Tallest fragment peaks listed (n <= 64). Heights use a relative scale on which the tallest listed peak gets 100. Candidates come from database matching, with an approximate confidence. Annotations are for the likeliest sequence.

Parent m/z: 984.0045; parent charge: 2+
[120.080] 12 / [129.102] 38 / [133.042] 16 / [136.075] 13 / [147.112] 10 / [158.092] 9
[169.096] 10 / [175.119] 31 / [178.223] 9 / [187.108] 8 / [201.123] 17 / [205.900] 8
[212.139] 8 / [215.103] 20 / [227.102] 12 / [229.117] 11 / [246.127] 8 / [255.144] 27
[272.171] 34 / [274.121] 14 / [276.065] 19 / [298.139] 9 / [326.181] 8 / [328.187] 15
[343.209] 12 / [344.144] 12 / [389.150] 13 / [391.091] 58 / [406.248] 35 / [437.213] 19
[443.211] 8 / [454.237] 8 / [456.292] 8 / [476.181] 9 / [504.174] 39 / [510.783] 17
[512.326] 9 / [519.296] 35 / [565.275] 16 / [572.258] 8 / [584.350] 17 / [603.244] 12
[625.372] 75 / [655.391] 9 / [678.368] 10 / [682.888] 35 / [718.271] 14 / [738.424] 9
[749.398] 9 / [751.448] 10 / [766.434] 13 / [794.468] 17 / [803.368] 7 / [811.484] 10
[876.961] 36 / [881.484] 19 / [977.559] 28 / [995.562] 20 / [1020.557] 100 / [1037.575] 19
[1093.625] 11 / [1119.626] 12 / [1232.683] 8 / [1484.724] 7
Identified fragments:
133.042,imm(C(cam))
158.092,y1-NH3
169.096,int(AP)
175.119,y1
187.108,a2
201.123,int(DL-CO)
215.103,b2
227.102,int(PE)
229.117,int(DL)
246.127,int(LC(cam)-CO)
255.144,y2-NH3
272.171,y2
274.121,int(LC(cam))
276.065,int(C(cam)D)
298.139,int(PEA)
326.181,y3-NH3
328.187,b3
343.209,y3
344.144,int(DDL)
389.150,int(DLC(cam))
391.091,int(C(cam)DD)
443.211,int(DDLV)
454.237,int(PEAR)
456.292,y4
504.174,int(DLC(cam)D)
510.783,y9-NH3++
519.296,y9++
584.350,y5
603.244,b5
625.372,y11++
682.888,y12++
718.271,b6
794.468,y7-NH3
811.484,y7
876.961,y15++
1020.557,y9-NH3
1037.575,y9
1119.626,y10-NH3
Candidate peptides:
  VDLC(cam)DDLVPEARQLAPR (99%)
PTMs: carbamidomethylation on C4 | Formula: C83H139N25O28S | Calculated mass: 1965.9942 Da | Mass error: +0.1 ppm | Cleavages seen: 11 of 16 | Residues the ladder does not order: V1-D2, C4-D5, L7-V8, P9-E10, A11-R12

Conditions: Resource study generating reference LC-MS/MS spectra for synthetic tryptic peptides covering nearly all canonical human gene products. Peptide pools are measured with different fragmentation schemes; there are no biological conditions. Experimental condition: run type: standard. Tandem mass spectra were obtained by HCD. Material: synthetic peptides.